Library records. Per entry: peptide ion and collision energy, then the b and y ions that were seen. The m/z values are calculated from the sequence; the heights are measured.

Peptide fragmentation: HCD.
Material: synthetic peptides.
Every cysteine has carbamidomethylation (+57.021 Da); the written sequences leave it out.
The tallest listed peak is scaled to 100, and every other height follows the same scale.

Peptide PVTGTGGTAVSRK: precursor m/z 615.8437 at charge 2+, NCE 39
m/z=1034.559 | ab=100 | id=y11
m/z=197.128 | ab=49 | id=b2
m/z=933.511 | ab=36 | id=y10
m/z=775.442 | ab=27 | id=y8
m/z=876.490 | ab=20 | id=y9
m/z=298.176 | ab=17 | id=b3
m/z=1133.627 | ab=12 | id=y12
m/z=718.421 | ab=11 | id=y7
m/z=517.783 | ab=9 | id=y11^2
m/z=390.246 | ab=6 | id=y3
m/z=147.113 | ab=6 | id=y1
m/z=355.198 | ab=6 | id=b4
m/z=489.314 | ab=5 | id=y4

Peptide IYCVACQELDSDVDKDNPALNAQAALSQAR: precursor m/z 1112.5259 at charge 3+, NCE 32
m/z=1029.544 | ab=100 | id=y10
m/z=437.185 | ab=90 | id=b3
m/z=1310.718 | ab=64 | id=y13
m/z=716.405 | ab=60 | id=y7
m/z=844.464 | ab=56 | id=y8
m/z=915.501 | ab=52 | id=y9
m/z=1142.628 | ab=45 | id=y11
m/z=645.368 | ab=44 | id=y6
m/z=277.155 | ab=43 | id=b2
m/z=461.247 | ab=39 | id=y4
m/z=175.119 | ab=37 | id=y1
m/z=574.331 | ab=32 | id=y5
m/z=1213.665 | ab=21 | id=y12
m/z=1424.760 | ab=20 | id=y14
m/z=1042.522 | ab=20 | id=y20^2
m/z=1100.035 | ab=19 | id=y21^2
m/z=1156.578 | ab=19 | id=y22^2
m/z=941.492 | ab=18 | id=y18^2
m/z=607.291 | ab=15 | id=b5
m/z=655.862 | ab=14 | id=y13^2
m/z=1221.099 | ab=14 | id=y23^2
m/z=246.156 | ab=14 | id=y2
m/z=1539.787 | ab=14 | id=y15
m/z=374.215 | ab=14 | id=y3
m/z=536.254 | ab=13 | id=b4
m/z=891.958 | ab=11 | id=y17^2
m/z=834.445 | ab=11 | id=y16^2
m/z=1530.211 | ab=9 | id=y28^2
m/z=1450.196 | ab=8 | id=y27^2
m/z=999.006 | ab=8 | id=y19^2
m/z=1285.128 | ab=8 | id=y24^2
m/z=1667.882 | ab=7 | id=y16
m/z=767.321 | ab=5 | id=b6

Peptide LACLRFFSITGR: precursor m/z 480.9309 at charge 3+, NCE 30
m/z=628.832 | ab=100 | id=y10^2
m/z=664.351 | ab=99 | id=y11^2
m/z=548.817 | ab=17 | id=y9^2
m/z=533.304 | ab=10 | id=y5
m/z=185.128 | ab=9 | id=b2
m/z=333.188 | ab=9 | id=y3
m/z=492.275 | ab=4 | id=y8^2
m/z=175.119 | ab=4 | id=y1
m/z=446.272 | ab=4 | id=y4
m/z=827.441 | ab=3 | id=y7
m/z=995.513 | ab=3 | id=b8
m/z=680.373 | ab=3 | id=y6
m/z=761.413 | ab=2 | id=b6
m/z=614.344 | ab=2 | id=b5
m/z=232.140 | ab=1 | id=y2
m/z=345.159 | ab=1 | id=b3
m/z=307.676 | ab=1 | id=b5^2
m/z=267.156 | ab=1 | id=y5^2

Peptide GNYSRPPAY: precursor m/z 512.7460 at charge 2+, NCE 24
m/z=690.357 | ab=100 | id=y6
m/z=853.420 | ab=88 | id=y7
m/z=447.224 | ab=56 | id=y4
m/z=172.072 | ab=51 | id=b2
m/z=182.081 | ab=47 | id=y1
m/z=603.325 | ab=35 | id=y5
m/z=578.268 | ab=33 | id=b5
m/z=843.411 | ab=29 | id=b8
m/z=427.214 | ab=27 | id=y7^2
m/z=335.135 | ab=18 | id=b3
m/z=422.209 | ab=8 | id=b8^2
m/z=386.690 | ab=5 | id=b7^2
m/z=484.235 | ab=5 | id=y8^2
m/z=350.171 | ab=4 | id=y3
m/z=338.164 | ab=3 | id=b6^2
m/z=422.167 | ab=2 | id=b4
m/z=675.321 | ab=2 | id=b6
m/z=253.118 | ab=1 | id=y2

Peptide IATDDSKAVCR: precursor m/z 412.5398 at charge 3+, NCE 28
m/z=561.764 | ab=100 | id=y10^2
m/z=526.245 | ab=82 | id=y9^2
m/z=505.255 | ab=31 | id=y4
m/z=360.695 | ab=18 | id=y6^2
m/z=475.722 | ab=18 | id=y8^2
m/z=418.208 | ab=16 | id=y7^2
m/z=185.128 | ab=13 | id=b2
m/z=434.218 | ab=10 | id=y3
m/z=720.382 | ab=7 | id=y6
m/z=633.350 | ab=6 | id=y5
m/z=335.150 | ab=6 | id=y2
m/z=950.436 | ab=4 | id=y8
m/z=835.409 | ab=4 | id=y7
m/z=175.119 | ab=3 | id=y1
m/z=317.179 | ab=3 | id=y5^2
m/z=286.176 | ab=1 | id=b3
m/z=401.203 | ab=1 | id=b4
m/z=253.131 | ab=1 | id=y4^2
m/z=1051.484 | ab=1 | id=y9
m/z=217.613 | ab=1 | id=y3^2
m/z=603.262 | ab=1 | id=b6